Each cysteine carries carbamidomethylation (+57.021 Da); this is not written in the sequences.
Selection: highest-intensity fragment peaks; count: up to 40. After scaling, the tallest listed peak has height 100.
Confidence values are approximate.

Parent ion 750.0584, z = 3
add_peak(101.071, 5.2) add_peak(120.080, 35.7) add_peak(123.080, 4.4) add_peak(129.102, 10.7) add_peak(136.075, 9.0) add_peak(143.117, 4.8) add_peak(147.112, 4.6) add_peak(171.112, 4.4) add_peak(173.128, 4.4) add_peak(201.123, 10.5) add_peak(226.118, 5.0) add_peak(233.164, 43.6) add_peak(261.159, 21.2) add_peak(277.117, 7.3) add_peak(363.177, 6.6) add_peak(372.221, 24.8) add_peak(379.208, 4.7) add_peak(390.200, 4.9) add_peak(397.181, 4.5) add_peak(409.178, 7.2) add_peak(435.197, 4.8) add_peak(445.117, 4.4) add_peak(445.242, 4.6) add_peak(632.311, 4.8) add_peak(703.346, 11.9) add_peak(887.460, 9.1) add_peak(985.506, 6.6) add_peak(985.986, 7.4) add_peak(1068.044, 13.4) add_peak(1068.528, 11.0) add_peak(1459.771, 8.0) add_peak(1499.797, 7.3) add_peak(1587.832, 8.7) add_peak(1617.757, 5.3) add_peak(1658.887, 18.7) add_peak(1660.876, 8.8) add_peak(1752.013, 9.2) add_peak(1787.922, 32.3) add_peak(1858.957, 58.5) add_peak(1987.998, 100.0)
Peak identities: y1 at 147.11 | y3 at 372.22 | y12 at 1459.77 | y13 at 1587.83 | y14 at 1658.89 | y15 at 1787.92 | y16 at 1858.96 | y17 at 1988.00 | y18 2+ at 1068.04 | b2 at 261.16 | b3 at 390.20 | y1-H2O at 129.10 | y17-H2O 2+ at 985.51 | y17-NH3 2+ at 985.99 | a2 at 233.16 | internal SL-CO at 173.13 | internal SL at 201.12 | internal PQ at 226.12 | internal FE at 277.12 | Imm-Q at 101.07 | Imm-F at 120.08
Candidate: LFEAEAQDLFRDIQSLPQK (confident, 99%)
Mods: none | Molecular formula: C101H158N26O32 | Calculated mass: 2247.1535 Da | Precursor mass error: -0.1 ppm | Share of listed intensity explained: 77% | Observed mass: 2247.153 Da

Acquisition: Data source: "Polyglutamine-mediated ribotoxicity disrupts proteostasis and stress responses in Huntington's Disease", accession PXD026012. The study's record names Homo sapiens and Mus musculus. The study asks how polyglutamine-expanded huntingtin disrupts translation, leading to ribosome pausing, collisions and eIF5A depletion in Huntington's disease models. Proteomics was done on isolated polysomes, including RNase-digested polysomes, and on detergent-resistant aggregate fractions from HD mouse brain and cultured cells. Conditions of this sample: method: HCD, Orbitrap MS/MS peak list (MaxQuant). The digesting enzyme was trypsin. Processing: isotope clusters collapsed and converted to charge 1; other peaks left as measured.